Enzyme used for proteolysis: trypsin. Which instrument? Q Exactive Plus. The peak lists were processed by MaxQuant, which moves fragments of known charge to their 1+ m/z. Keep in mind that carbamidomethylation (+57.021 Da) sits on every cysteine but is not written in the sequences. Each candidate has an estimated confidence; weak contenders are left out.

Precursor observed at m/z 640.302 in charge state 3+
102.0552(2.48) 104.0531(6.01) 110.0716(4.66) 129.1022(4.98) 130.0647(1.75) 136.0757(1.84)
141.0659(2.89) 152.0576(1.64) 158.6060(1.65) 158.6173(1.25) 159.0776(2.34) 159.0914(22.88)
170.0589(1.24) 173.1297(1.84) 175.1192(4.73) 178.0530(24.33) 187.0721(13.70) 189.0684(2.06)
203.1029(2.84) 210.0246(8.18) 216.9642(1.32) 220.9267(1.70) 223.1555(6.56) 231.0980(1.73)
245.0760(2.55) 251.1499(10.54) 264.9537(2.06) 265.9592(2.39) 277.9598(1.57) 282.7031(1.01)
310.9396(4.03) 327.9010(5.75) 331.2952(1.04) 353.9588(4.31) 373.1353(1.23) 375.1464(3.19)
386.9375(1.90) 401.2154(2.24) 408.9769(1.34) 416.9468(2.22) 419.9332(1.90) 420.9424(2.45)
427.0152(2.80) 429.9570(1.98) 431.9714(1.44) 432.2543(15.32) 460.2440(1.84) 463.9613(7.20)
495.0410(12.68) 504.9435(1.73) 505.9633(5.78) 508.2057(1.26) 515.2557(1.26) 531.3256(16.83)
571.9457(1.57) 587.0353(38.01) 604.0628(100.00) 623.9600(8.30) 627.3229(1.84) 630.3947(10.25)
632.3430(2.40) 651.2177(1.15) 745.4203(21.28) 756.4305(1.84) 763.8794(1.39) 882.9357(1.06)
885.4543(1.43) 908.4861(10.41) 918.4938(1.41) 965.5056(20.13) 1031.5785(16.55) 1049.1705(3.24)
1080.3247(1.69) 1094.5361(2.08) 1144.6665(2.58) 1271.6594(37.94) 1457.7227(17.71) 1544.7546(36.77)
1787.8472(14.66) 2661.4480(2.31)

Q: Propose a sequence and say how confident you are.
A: MGWSGEPTTSELKNPER (prob. 99%)

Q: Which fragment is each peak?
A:
ion	m/z
y1	175.1192
y3	401.2154
y4	515.2557
y6	756.4305
y11	1271.6594
y13	1457.7227
y14	1544.7546
y16	1787.8472
b2	189.0684
b3	375.1464
y11-18^2	627.3229
y14-18^2	763.8794
E immonium	102.0552
M immonium	104.0531
W immonium	159.0914

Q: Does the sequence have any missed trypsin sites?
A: 1, namely after K13.

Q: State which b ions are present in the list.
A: b2 and b3.

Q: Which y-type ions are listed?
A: y1, y3, y4, y6, y11, y13, y14 and y16.

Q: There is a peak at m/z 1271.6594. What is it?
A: The peak at m/z 1271.6594 belongs to y11, i.e. the last 11 residues (PTTSELKNPER), charge 1+.